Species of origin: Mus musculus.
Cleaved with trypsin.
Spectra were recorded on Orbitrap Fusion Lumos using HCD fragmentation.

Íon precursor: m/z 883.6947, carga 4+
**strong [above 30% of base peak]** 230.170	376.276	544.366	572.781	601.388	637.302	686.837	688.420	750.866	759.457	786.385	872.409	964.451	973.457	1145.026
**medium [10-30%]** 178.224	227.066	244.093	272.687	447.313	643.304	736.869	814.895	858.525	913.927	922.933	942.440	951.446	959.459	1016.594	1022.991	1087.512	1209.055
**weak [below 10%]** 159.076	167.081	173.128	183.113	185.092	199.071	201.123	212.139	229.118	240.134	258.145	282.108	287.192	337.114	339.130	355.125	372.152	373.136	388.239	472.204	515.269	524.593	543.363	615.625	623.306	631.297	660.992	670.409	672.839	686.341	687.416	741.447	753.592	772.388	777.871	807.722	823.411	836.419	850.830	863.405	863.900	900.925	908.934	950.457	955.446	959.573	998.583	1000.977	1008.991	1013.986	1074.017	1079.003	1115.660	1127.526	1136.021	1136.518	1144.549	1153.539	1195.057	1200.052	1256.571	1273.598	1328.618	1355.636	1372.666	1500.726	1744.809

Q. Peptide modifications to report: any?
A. Yes, specifically a TMT 6/10/11-plex tag on the N-terminus and a TMT 6/10/11-plex tag on K31.

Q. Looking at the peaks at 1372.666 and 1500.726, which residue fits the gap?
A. Between the peaks lies a gap of 128.060, matching glutamine (Q), for which the residue mass is 128.059.

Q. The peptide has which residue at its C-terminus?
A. Lysine, written K.

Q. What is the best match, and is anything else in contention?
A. (+229.16)-GTGGNQREDEVQAGDTTVEDQVGTVASGPAK(+229.16) (secure)

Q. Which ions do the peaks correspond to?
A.
159.076	internal TG
173.128	internal TV-CO
183.113	internal TV-H2O
201.123	internal TV
229.118	internal EV
230.170	tag ion
240.134	internal VGT-H2O
244.093	internal DQ
258.145	internal VGT
272.687	y3++
287.192	b1
355.125	internal EDQ-H2O
372.152	internal QAGD
373.136	internal EDQ
376.276	y1
388.239	b2
447.313	y2
472.204	internal DEVQ
515.269	b8++
544.366	y3
572.781	b9++
601.388	y4
637.302	b10++
670.409	y5-H2O
686.837	b11++
688.420	y5
741.447	y6-H2O
750.866	b12++
759.457	y6
777.871	b13-NH3++
786.385	b13++
814.895	b14++
858.525	y7
863.405	b15-H2O++
863.900	b15-NH3++
872.409	b15++
913.927	b16-H2O++
922.933	b16++
959.573	y8
964.451	b17-H2O++
973.457	b17++
998.583	y9-H2O
1013.986	b18-H2O++
1016.594	y9
1022.991	b18++
1079.003	b19-NH3++
1087.512	b19++
1115.660	y10
1127.526	b9-NH3
1136.021	b20-H2O++
1136.518	b20-NH3++
1144.549	b9
1145.026	b20++
1200.052	b21-H2O++
1209.055	b21++
1256.571	b10-NH3
1273.598	b10
1328.618	b24-H2O++
1355.636	b11-NH3
1372.666	b11
1500.726	b12

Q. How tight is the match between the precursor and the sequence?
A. Taking 883.6945 as the calculated m/z, the error equals +0.2 ppm.

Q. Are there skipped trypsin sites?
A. 1, namely after R7.